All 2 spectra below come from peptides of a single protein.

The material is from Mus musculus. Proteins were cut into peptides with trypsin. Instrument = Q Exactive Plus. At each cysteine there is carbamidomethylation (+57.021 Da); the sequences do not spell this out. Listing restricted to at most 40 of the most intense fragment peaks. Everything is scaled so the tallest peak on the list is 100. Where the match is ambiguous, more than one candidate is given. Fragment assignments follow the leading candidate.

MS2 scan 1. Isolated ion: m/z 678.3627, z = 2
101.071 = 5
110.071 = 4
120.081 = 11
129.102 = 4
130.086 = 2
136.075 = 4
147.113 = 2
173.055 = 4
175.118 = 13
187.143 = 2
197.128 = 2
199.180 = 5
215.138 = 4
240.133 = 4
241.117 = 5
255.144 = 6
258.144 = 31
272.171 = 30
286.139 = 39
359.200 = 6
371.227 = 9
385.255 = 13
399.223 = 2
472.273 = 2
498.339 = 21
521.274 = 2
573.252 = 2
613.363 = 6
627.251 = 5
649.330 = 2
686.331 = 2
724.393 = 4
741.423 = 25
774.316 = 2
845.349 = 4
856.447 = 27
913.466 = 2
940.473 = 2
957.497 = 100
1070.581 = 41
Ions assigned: {"y1": 175.12, "y2": 272.17, "y3": 385.26, "y4": 498.34, "y5": 613.36, "y6": 741.42, "y7": 856.45, "y8": 957.50, "y9": 1070.58, "b2": 173.06, "b3": 286.14, "b4": 399.22, "y2-NH3": 255.14, "y6-NH3": 724.39, "y8-NH3": 940.47, "a3": 258.14, "a4": 371.23, "internal-IT-CO": 187.14, "internal-IT-H2O": 197.13, "internal-IT": 215.14, "imm. Q": 101.07}
Putative peptide: N(deam)GIITDQDLLPR [98%]

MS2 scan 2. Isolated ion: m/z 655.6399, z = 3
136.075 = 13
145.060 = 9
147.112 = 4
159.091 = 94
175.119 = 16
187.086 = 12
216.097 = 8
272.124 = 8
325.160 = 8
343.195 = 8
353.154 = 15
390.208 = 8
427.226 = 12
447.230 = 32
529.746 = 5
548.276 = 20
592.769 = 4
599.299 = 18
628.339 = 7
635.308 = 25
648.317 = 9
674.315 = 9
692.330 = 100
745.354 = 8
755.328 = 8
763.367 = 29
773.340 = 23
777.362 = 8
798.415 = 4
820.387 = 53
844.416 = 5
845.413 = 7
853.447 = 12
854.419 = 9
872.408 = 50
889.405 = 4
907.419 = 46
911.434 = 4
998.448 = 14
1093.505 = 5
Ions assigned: {"y1": 175.12, "y3": 390.21, "y4": 447.23, "y5": 548.28, "y6": 635.31, "y7": 692.33, "y8": 763.37, "y9": 820.39, "y10": 907.42, "y11": 1093.51, "b3": 272.12, "b10": 773.34, "b11": 872.41, "y7-H2O": 674.32, "y8-H2O": 745.35, "y10-H2O": 889.41, "b10-H2O": 755.33, "a11": 844.42, "internal-SG": 145.06, "internal-SQ": 216.10, "imm. W": 159.09}
Putative peptide: VN(deam)GVSSGGGGVWSGAGSTGSQR [95%]

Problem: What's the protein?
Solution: Myotubularin-related protein 10 (Mtmr10, Q7TPM9).

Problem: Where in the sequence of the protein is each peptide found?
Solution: VNGVSSGGGGVWSGAGSTGSQR (192-213), NGIITDQDLLPR (589-600).

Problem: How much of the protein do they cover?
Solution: 34 of 771 residues covered (4%).